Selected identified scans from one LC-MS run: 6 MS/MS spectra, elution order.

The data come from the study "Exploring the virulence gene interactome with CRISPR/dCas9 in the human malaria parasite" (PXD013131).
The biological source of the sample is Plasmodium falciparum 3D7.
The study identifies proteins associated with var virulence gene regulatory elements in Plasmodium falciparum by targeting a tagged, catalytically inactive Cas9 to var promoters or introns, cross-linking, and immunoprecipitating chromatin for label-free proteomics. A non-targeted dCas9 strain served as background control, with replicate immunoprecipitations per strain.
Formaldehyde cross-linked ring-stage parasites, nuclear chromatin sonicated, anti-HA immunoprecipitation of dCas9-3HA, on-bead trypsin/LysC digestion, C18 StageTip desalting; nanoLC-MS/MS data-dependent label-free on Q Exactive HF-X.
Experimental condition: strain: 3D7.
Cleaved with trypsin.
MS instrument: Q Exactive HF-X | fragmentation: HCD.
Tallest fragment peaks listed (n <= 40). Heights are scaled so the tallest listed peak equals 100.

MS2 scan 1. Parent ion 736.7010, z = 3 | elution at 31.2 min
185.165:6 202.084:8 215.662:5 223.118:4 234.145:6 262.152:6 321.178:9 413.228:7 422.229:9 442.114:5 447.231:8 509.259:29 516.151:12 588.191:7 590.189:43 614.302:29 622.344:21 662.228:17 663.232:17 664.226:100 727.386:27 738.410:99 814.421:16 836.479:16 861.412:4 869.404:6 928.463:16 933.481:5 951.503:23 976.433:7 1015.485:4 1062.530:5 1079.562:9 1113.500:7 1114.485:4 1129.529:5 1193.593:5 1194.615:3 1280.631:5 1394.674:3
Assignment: RQQSNISNSNQDTLLSTSSK 99%
Mods: none
Mass error: +1.5 ppm
Share of listed intensity explained: 42%
Order not shown by the fragments: R1-Q3, S4-N5, T13-L14, S19-K20
Annotated peaks: 509.259 = y5, 614.302 = b5, 727.386 = b6, 951.503 = y9, 622.344 = y6, 814.421 = b7, 928.463 = b8, 836.479 = y8, 422.229 = y4, 321.178 = y3, 1079.562 = y10, 202.084 = SN internal, 413.228 = b3, 234.145 = y2, 1062.530 = y10-NH3, 1193.593 = y11, 933.481 = y9-H2O, 1280.631 = y12, 1129.529 = b10, 1015.485 = b9, 1394.674 = y13

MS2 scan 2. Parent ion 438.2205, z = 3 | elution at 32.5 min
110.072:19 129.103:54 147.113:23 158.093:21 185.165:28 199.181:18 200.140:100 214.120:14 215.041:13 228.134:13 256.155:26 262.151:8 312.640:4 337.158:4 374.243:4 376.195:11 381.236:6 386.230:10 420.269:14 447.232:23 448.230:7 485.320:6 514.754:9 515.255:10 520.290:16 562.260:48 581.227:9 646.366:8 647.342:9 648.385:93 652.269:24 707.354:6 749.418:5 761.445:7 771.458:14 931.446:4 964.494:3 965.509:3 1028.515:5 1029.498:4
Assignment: VNAPSHWM[+15.9949]LNK 90%
Mods: oxidation on M8
Mass error: +0.2 ppm
Share of listed intensity explained: 21%
Order not shown by the fragments: V1-N2, S5-H6, W7-M8, L9-N10
Annotated peaks: 129.103 = y1-H2O, 147.113 = y1, 110.072 = immonium H, 214.120 = b2, 515.255 = y8²⁺ iso1, 514.754 = y8²⁺, 707.354 = y5, 1028.515 = y8, 374.243 = y3, 931.446 = y7

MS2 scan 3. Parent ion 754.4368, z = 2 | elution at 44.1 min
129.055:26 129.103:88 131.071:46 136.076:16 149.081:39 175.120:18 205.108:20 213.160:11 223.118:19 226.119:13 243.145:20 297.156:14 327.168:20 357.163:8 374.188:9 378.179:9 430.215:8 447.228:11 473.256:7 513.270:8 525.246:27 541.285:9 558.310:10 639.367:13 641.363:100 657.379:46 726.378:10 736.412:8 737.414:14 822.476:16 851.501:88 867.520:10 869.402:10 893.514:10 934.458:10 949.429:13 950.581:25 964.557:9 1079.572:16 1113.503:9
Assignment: ALMNKVPLPPTAQK 90%
Mods: none
Mass error: -0.1 ppm
Share of listed intensity explained: 52%
Order not shown by the fragments: A1-N4, P7-L8, P10-K14
Annotated peaks: 641.363 = y6, 851.501 = y8, 129.103 = y1-H2O, 657.379 = b6, 950.581 = y9, 737.414 = b7-NH3, 639.367 = b6-H2O, 558.310 = b5, 867.520 = b8, 374.188 = MNK internal, 964.557 = b9, 541.285 = b5-NH3, 430.215 = b4, 736.412 = b7-H2O, 473.256 = MNKV internal

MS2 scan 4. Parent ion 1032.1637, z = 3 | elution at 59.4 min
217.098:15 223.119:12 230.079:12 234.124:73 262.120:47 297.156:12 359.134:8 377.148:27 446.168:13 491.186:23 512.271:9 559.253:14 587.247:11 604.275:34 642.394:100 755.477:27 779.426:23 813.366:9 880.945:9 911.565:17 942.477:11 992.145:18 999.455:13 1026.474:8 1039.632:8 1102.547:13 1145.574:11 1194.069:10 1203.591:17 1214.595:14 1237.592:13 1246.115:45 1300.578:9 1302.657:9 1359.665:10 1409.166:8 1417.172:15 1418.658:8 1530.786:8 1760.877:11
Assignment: NFDNLSNSNSQITEM[+15.9949]TNEQGVIPLREK 90%
Mods: oxidation on M15
Mass error: +0.6 ppm
Share of listed intensity explained: 71%
Order not shown by the fragments: N1-F2, S6-N7, S8-I12, T13-E14, M15-E18, G20-V21, P23-K27
Annotated peaks: 642.394 = y5, 234.124 = a2, 262.120 = b2, 1246.115 = y22²⁺, 604.275 = b5, 755.477 = y6, 377.148 = b3, 491.186 = b4, 911.565 = y8, 1417.172 = y25²⁺, 1237.592 = y22-NH3²⁺, 230.079 = DN internal, 1760.877 = y15, 1145.574 = y20²⁺, 587.247 = b5-NH3, 1359.665 = y24²⁺, 1194.069 = y21-NH3²⁺, 880.945 = y15²⁺, 1302.657 = y23²⁺, 1530.786 = y13, 1026.474 = prec-NH3³⁺, 1039.632 = y9, 359.134 = b3-H2O

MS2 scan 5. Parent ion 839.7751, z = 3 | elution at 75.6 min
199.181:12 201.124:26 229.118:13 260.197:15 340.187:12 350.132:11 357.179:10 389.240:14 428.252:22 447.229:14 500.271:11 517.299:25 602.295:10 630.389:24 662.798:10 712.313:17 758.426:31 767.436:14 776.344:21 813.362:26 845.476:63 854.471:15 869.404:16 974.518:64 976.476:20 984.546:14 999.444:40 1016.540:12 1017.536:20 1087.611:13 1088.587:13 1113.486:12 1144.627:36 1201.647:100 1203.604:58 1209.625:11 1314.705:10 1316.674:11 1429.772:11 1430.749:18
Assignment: VEKAPLESYADIGGLESQIQEIK 99%
Mods: none
Mass error: +1.0 ppm
Share of listed intensity explained: 67%
Order not shown by the fragments: K3-A4, P5-E7, S17-Q18, I22-K23
Annotated peaks: 1201.647 = y11, 974.518 = y8, 845.476 = y7, 1203.604 = b11, 1144.627 = y10, 201.124 = a2, 517.299 = y4, 630.389 = y5, 428.252 = b4, 1017.536 = b9, 260.197 = y2, 854.471 = b8, 767.436 = b7, 389.240 = y3, 1087.611 = y9, 229.118 = b2, 340.187 = b3-NH3, 1209.625 = y22²⁺, 500.271 = y4-NH3, 1316.674 = b12, 1429.772 = y13, 357.179 = ADIG internal, 602.295 = b11²⁺

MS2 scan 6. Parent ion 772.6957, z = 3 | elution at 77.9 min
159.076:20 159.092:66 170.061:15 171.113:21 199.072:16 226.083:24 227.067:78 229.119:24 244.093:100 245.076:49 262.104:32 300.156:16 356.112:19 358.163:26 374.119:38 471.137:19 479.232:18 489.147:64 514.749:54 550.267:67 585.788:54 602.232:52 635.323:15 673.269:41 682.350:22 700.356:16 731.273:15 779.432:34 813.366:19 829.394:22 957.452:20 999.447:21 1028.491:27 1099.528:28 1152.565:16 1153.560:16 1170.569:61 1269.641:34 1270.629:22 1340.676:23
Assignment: EAEKELEQAAAVAIDEEDIEN 90%
Mods: none
Mass error: +0.0 ppm
Share of listed intensity explained: 72%
Order not shown by the fragments: E1-L6, I14-I19, E20-N21
Annotated peaks: 244.093 = y2-H2O, 550.267 = b10²⁺, 489.147 = DEED internal, 1170.569 = b11, 514.749 = b9²⁺, 585.788 = b11²⁺, 602.232 = y5-NH3, 245.076 = y2-NH3, 374.119 = DEE internal, 1269.641 = b12, 262.104 = y2, 1099.528 = b10, 1028.491 = b9, 358.163 = y3-NH3, 229.119 = ID internal, 1340.676 = b13, 829.394 = b7, 682.350 = b6-H2O, 171.113 = AV internal, 957.452 = b8, 356.112 = DEE-H2O internal, 479.232 = b8²⁺, 700.356 = b6, 1153.560 = b11-H2O iso1, 1152.565 = b11-H2O, 300.156 = AID internal, 635.323 = b12²⁺, 731.273 = y6-NH3